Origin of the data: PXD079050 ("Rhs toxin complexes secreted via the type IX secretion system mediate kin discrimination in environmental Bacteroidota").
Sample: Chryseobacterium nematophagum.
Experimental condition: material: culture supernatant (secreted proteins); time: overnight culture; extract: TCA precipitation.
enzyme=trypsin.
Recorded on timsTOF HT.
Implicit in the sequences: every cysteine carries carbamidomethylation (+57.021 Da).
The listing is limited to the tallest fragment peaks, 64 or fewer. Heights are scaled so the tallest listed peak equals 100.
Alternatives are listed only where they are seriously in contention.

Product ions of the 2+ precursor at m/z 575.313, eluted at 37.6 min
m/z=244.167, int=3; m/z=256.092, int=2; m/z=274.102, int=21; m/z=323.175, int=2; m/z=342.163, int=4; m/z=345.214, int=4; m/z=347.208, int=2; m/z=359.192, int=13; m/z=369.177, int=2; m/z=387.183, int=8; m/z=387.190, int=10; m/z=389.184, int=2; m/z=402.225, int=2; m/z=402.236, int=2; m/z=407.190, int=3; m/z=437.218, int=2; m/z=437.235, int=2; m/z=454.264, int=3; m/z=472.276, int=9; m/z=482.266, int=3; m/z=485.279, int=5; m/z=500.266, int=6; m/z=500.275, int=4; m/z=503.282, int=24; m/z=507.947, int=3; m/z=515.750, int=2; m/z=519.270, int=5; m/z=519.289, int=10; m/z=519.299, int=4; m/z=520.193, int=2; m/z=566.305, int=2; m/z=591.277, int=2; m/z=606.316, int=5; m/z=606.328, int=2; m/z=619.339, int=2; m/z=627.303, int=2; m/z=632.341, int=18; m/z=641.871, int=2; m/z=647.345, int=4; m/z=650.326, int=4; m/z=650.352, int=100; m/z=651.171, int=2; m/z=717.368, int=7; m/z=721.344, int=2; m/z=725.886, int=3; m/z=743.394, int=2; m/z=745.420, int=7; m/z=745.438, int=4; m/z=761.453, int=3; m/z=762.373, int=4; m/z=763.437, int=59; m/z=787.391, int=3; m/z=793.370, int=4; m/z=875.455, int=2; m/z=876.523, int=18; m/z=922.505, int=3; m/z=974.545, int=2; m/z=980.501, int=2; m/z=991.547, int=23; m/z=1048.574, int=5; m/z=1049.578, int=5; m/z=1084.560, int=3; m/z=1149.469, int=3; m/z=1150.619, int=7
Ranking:
- TGDLIFTGTPK - confident, 99%
Modified residues: none
Formula: C52H84N12O17
Monoisotopic mass: 1148.6077 Da
Share of listed intensity explained: 71%
Bond coverage: 9 of 10
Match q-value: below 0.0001
Observed mass: 1148.611 Da
Order not fixed by the main ion series: P10-K11
Fragment ions: 244.167 = y2+ | 256.092 = b3-H2O+ | 274.102 = b3+ | 345.214 = y3+ | 359.192 = a4+ | 369.177 = b4-H2O+ | 387.190 = b4+ | 402.236 = y4+ | 472.276 = a5+ | 482.266 = b5-H2O+ | 485.279 = y5-H2O+ | 500.275 = b5+ | 503.282 = y5+ | 566.305 = parent-H2O++ | 632.341 = y6-H2O+ | 647.345 = b6+ | 650.352 = y6+ | 745.420 = y7-H2O+ | 763.437 = y7+ | 876.523 = y8+ | 991.547 = y9+ | 1048.574 = y10+ | 1049.578 = y10+ isotope